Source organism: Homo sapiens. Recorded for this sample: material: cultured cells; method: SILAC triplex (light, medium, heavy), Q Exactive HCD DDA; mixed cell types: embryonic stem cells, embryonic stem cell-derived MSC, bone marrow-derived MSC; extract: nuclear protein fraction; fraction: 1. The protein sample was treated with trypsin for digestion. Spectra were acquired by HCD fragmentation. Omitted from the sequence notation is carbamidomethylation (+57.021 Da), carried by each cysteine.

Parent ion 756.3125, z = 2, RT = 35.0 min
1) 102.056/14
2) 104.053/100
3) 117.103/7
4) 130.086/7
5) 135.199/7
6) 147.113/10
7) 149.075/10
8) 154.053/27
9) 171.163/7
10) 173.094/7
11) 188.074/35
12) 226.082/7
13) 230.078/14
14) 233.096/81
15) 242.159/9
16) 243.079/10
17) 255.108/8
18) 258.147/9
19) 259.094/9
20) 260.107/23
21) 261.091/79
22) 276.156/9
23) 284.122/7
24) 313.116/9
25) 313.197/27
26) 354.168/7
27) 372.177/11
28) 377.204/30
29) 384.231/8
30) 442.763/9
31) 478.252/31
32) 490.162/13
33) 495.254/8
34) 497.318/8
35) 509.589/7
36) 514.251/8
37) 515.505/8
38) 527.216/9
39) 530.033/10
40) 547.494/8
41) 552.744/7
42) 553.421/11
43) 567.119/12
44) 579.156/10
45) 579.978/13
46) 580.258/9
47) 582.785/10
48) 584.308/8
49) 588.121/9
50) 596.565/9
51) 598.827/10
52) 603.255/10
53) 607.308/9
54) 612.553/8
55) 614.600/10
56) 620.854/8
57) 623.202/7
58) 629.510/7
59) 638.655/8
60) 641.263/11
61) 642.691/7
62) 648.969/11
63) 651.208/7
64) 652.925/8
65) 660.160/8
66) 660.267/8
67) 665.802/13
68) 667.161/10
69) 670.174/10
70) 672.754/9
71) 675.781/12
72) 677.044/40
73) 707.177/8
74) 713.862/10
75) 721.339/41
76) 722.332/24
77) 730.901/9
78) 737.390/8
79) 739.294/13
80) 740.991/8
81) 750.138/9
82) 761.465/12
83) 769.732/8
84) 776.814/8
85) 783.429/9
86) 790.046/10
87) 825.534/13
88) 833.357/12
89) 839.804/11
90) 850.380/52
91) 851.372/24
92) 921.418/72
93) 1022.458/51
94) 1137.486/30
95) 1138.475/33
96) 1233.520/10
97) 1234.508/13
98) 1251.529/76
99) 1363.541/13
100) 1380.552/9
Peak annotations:
y1	147.113
y2	276.156
y3	377.204
y4	478.252
y6	721.339
y7	850.380
y8	921.418
y9	1022.458
y10	1137.486
y11	1251.529
b2	261.091
b4	490.162
y1-NH3	130.086
y2-H2O	258.147
y7-NH3	833.357
y11-H2O	1233.520
y11-NH3	1234.508
y12-NH3	1363.541
b2-H2O	243.079
a2	233.096
internal TA	173.094
internal ND	230.078
immonium E	102.056
immonium M	104.053
Rank 1: MQ(deam)NDTAENETTEK [0.95]
Mods: deamidation on Q2 | Formula: C58H94N16O29S | Calculated mass: 1510.6093 Da | Error: +0.7 ppm | Explained intensity: 48% | Bonds covered: 10 of 12 | Organism: Homo sapiens | Precursor neutral mass: 1510.610 Da